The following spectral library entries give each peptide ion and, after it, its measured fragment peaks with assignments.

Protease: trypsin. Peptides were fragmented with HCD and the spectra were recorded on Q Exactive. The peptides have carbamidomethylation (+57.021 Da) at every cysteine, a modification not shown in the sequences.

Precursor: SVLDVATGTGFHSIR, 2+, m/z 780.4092
120.081 183 immonium F
129.102 435
136.075 160
159.112 363 a2
173.128 430 internal SI-CO
175.118 317 y1
187.107 650 b2
200.138 166
201.122 615 internal SI
228.133 134
229.117 125 internal LD
246.155 127
300.190 272 b3
315.129 171
375.234 135 y3
400.180 119
415.218 417 b4
446.234 126
512.292 136 y4
514.286 127 b5
573.306 120 y11^2
632.296 134
687.361 233 y13^2
716.385 181 y6
745.730 284
746.063 252
746.333 387
762.433 285
771.401 150 parent-H2O^2
817.429 133 y7
859.423 665
874.450 590 y8
972.505 206
975.496 713 y9
1046.530 999 y10
1059.537 267
1145.603 187 y11
1173.585 131
1260.618 559 y12
1331.632 149
Probability correct: 99%

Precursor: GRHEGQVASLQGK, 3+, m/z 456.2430
96.774 91
101.071 197 immonium Q
102.055 96 immonium E
129.102 217 y1-H2O
130.086 103 y1-NH3
143.117 79
147.112 184 y1
175.118 159
186.086 73 internal GQ
204.133 234 y2
205.915 63
214.128 76 b2
223.107 98
240.619 85 b4^2
269.129 186 b5^2
277.642 364
288.201 85
314.181 90 y3-H2O
315.163 110 y3-NH3
319.160 470
332.192 203 y3
333.157 999 b6^2
351.188 149 b3
359.906 90
360.181 213
368.695 376
382.692 350 b7^2
418.208 127 b8^2
445.278 118 y4
450.237 74 parent-H2O^3
450.567 272 parent-NH3^3
452.722 114 b9-H2O^2
461.725 106 b9^2
480.228 80 b4
532.306 483 y5
537.249 261 b5
603.342 869 y6
665.307 539 b6
702.410 286 y7
764.378 78 b7
Probability correct: 99%